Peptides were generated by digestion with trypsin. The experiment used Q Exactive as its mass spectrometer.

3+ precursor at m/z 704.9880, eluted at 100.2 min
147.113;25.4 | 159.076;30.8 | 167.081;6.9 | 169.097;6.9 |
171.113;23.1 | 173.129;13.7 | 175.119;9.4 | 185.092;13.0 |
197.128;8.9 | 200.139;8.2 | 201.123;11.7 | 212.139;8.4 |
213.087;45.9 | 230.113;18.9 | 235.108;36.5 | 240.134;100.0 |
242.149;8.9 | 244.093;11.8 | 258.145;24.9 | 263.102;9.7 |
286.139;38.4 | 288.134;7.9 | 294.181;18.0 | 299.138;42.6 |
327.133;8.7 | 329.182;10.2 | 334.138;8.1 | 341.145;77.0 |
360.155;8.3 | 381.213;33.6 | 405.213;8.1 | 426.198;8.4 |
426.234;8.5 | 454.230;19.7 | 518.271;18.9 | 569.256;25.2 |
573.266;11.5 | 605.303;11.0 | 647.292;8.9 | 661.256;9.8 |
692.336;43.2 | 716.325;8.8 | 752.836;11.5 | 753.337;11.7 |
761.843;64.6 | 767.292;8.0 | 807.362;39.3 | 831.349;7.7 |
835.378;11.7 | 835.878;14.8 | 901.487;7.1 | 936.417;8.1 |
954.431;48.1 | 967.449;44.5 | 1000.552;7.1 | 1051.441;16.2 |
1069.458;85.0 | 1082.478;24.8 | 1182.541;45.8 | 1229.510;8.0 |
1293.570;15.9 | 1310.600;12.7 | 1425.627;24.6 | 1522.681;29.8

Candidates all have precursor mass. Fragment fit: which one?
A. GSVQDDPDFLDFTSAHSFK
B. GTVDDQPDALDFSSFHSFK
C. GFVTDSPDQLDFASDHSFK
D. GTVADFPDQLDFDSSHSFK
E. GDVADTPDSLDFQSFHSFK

Option D: GTVADFPDQLDFDSSHSFK.

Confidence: 0.99
Fragment matches: y1 (147.113), b2 (159.076), internal VA (171.113), internal TV-CO (173.129), internal PD-CO (185.092), internal TV (201.123), internal PD (213.087), internal SF (235.108), b3-H2O (240.134), internal QL (242.149), internal DQ (244.093), b3 (258.145), internal DF (263.102), internal VAD (286.139), y2 (294.181), b4 (329.182), internal ADF (334.138), internal PDQ (341.145), internal DFP (360.155), y3 (381.213), b5-H2O (426.198), internal PDQL (454.230), y4 (518.271), internal PDQLD (569.256), b6-H2O (573.266), y5 (605.303), y11-NH3++ (647.292), y6 (692.336), internal PDQLDF (716.325), y13-H2O++ (752.836), y13-NH3++ (753.337), y13++ (761.843), y7 (807.362), y14++ (835.378), y14++ 13C (835.878), y8-H2O (936.417), y8 (954.431), y9-H2O (1051.441), y9 (1069.458), y10 (1182.541), y11-NH3 (1293.570), y11 (1310.600), y12 (1425.627), y13 (1522.681)